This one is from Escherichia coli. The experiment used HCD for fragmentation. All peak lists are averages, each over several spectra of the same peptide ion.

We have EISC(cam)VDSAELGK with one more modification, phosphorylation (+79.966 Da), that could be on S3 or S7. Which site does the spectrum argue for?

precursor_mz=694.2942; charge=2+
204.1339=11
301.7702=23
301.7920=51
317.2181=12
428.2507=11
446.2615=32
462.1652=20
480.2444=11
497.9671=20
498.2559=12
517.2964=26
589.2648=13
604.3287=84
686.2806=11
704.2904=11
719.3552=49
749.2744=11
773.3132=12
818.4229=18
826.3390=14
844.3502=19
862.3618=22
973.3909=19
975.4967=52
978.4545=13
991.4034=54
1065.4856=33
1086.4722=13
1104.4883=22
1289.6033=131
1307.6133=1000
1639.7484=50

Answer: S3 (EIS(ph)C(cam)VDSAELGK). The evidence from y6 at 604.3287, y7 at 719.3552 and y8 at 818.4229 fits S3 and not S7.

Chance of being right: 0.99
Matched peaks: 204.1339 is y2 +GK, 317.2181 is y3 +L, 446.2615 is y4 +E, 517.2964 is y5 +A, 604.3287 is y6 +S, 719.3552 is y7 +D, 818.4229 is y8 +V, 978.4545 is y9 +C(cam), 428.2507 is y4-H2O, 686.2806 is b6-H3PO4, 773.3132 is b7-H3PO4, 844.3502 is b8-H3PO4, 973.3909 is b9-H3PO4, 1086.4722 is b10-H3PO4